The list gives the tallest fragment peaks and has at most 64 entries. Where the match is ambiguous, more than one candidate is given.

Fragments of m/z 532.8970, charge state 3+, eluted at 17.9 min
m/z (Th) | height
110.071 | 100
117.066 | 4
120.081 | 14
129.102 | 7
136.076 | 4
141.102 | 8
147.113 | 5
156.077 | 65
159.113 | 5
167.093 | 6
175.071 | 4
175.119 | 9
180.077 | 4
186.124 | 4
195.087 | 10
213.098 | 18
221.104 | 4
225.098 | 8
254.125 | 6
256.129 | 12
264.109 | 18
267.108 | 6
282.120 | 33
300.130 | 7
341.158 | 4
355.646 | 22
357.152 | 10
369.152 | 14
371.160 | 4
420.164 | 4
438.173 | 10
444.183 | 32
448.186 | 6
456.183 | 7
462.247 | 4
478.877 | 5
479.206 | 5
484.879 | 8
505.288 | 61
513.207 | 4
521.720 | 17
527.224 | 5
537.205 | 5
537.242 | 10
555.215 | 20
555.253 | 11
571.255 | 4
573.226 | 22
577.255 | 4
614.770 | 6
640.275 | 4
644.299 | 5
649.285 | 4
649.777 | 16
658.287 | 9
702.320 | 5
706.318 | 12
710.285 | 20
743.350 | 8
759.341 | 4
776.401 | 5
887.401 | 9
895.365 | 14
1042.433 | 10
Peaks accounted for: 156.08: y1 +H; 213.10: y2 +G; 300.13: y3 +S; 357.15: y4 +G; 444.18: y5 +S; 573.23: y6 +E; 710.29: y7 +H; 355.65: y7 2+; 895.37: y9 +GQ; 448.19: y9 2+; 1042.43: y10 +F; 521.72: y10 2+; 571.26: y11 2+ +V; 614.77: y12 2+ +S; 658.29: y13 2+ +S; 484.88: y14 3+ +H; 282.12: b3 +SGH; 369.15: b4 +S; 456.18: b5 +S; 555.25: b6 +V; 702.32: b7 +F; 759.34: b8 +G; 887.40: b9 +Q; 577.26: b11 2+ +HE; 649.29: b13 2+ +SG; 195.09: y2-H2O; 555.22: y6-H2O; 513.21: y10-NH3 2+; 649.78: y13-NH3 2+; 264.11: b3-H2O; 438.17: b5-H2O; 537.24: b6-H2O; 640.28: b13-H2O 2+; 117.07: a2; 254.13: a3; 341.16: a4; 527.22: precursor-NH3 3+; 175.07: internal-SS; 225.10: internal-HS; 267.11: internal-HE; 110.07: imm H; 120.08: imm F
Matches: {"SGHSSVFGQHESGSGH": "near certain, 99%"}
Modifications: none; Precursor error: -1.3 ppm; Source protein: Hornerin (HRNR, Q86YZ3); Observed mass: 1595.669 Da; Stretches of unproven order: S1-G2

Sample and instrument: organism=Homo sapiens. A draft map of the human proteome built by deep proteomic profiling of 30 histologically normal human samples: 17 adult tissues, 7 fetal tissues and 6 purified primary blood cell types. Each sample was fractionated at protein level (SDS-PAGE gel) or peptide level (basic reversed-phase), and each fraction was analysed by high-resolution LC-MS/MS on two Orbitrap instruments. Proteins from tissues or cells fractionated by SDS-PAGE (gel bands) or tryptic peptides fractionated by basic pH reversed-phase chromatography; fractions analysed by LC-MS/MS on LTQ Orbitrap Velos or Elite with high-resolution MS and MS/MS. Recorded for this sample: clinical group: histologically normal; time: adult; material: urinary bladder; extract: SDS-PAGE gel protein fractionation; method: gel fractionation, LTQ Orbitrap Elite; fraction: 01. Fragmentation: HCD.